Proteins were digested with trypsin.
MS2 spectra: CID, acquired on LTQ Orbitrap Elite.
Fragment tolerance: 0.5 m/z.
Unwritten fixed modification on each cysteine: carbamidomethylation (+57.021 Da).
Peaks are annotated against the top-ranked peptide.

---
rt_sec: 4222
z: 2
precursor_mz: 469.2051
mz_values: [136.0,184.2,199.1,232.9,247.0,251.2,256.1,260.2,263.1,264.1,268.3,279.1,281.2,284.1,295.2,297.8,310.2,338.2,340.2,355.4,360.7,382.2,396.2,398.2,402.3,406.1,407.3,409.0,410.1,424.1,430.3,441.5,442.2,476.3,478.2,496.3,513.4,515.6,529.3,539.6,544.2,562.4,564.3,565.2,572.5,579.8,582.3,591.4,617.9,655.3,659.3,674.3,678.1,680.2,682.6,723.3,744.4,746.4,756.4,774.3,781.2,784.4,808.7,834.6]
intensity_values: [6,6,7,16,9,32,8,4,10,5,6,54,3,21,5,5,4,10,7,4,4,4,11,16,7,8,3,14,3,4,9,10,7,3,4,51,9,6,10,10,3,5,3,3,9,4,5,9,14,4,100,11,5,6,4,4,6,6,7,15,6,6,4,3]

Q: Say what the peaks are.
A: y2 (338.2), y4 (496.3), y5 (659.3), y6 (774.3), b2 (279.1), b3 (442.2), b4 (529.3), y4-18 (478.2), y6-18 (756.4), b3-18 (424.1), b5-18 (582.3), a2 (251.2)

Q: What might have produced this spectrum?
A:
- YDYSAYR (high)

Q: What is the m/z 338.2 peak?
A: Assignment for m/z 338.2: y2, i.e. the last 2 residues (YR), charge 1+.

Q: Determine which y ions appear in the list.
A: y2, y4, y5 and y6.